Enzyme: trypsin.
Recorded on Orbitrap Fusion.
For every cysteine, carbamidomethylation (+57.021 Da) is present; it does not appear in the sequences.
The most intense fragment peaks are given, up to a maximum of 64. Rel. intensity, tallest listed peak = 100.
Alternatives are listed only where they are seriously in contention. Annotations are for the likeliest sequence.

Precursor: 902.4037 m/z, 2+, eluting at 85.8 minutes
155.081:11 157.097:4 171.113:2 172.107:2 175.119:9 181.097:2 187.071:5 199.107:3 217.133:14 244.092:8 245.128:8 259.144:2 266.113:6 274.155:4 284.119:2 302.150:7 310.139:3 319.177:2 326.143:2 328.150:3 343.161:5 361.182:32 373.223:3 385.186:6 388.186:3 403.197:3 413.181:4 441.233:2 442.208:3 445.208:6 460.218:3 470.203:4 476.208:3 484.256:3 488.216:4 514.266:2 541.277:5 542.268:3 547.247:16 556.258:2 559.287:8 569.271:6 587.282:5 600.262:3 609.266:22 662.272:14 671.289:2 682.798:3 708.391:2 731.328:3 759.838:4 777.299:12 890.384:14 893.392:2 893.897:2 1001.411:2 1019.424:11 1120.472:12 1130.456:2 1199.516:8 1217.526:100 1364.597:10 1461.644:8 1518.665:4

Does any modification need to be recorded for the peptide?
Modifications to report: none.

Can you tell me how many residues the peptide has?
Peptide length = 17 residues.

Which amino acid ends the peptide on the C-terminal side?
Arginine, i.e. R.

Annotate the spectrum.
1217.526 [y11] | 361.182 [y3] | 609.266 [y11^2] | 547.247 [y5] | 662.272 [y6] | 890.384 [y8] | 217.133 [internal-PF-CO] | 777.299 [y7] | 1120.472 [y10] | 155.081 [internal-GP] | 1019.424 [y9] | 1364.597 [y12] | 175.119 [y1] | 559.287 [a6] | 245.128 [internal-PF] | 1199.516 [y11-H2O] | 1461.644 [y13] | 244.092 [internal-GEG] | 302.150 [internal-GPF] | 569.271 [b6-H2O] | 187.071 [internal-GE] | 587.282 [b6] | 343.161 [b4] | 759.838 [y14^2] | 1518.665 [y14] | 157.097 [b2] | 328.150 [internal-PTE] | 199.107 [internal-PT] | 682.798 [y12^2] | 731.328 [y13^2] | 600.262 [y11-H2O^2] | 476.208 [y4] | 310.139 [internal-PTE-H2O] | 171.113 [internal-PT-CO] | 1001.411 [y9-H2O] | 893.897 [precursor-NH3^2] | 441.233 [internal-PTEL] | 556.258 [internal-PTELD] | 181.097 [internal-PT-H2O] | 893.392 [precursor-H2O^2] | 671.289 [internal-PTELDD]

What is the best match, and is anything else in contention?
VGEGPFPTELDDADGER (firm)

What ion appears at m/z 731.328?
The peak at m/z 731.328 is y13^2: the last 13 residues (PFPTELDDADGER), charge 2+.